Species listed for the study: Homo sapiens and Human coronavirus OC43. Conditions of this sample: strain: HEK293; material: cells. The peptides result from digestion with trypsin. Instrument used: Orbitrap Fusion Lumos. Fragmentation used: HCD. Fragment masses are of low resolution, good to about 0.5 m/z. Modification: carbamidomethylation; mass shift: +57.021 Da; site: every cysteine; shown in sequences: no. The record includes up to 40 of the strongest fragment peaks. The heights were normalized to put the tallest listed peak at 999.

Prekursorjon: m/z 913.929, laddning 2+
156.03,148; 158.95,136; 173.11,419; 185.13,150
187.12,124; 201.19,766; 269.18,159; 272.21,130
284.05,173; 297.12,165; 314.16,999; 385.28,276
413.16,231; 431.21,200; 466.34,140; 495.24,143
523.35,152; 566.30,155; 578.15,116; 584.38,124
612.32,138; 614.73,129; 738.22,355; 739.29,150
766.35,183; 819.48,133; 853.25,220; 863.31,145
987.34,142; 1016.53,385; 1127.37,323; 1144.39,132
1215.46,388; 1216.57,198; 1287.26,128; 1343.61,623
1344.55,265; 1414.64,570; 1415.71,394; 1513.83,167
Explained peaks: 156.03 [y1], 284.05 [y2], 431.21 [y3], 578.15 [y4], 738.22 [y5], 853.25 [y6], 1016.53 [y7], 1144.39 [y8], 1215.46 [y9], 1343.61 [y11], 1414.64 [y12], 1513.83 [y13], 201.19 [b2], 314.16 [b3], 612.32 [b7], 1127.37 [y8-NH3], 466.34 [b5-H2O], 523.35 [b6-H2O], 173.11 [a2], 385.28 [a4], 584.38 [a7], 413.16 [b4 or y3-H2O], 739.29 [y5 M+1], 1216.57 [y9 M+1], 1344.55 [y11 M+1], 1415.71 [y12 M+1]
First choice: SLLVAGAAQYDCFFQH (high, 99%)
Modifications: only the fixed ones; Elemental formula: C83H119N21O24S; Share of listed intensity explained: 80%; Bonds covered: 13 of 15; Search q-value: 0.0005; Species: Homo sapiens; Precursor neutral mass: 1825.843 Da; Cleavage: one end was not made by the enzyme; Order not shown by the fragments: S1-L2, G6-A7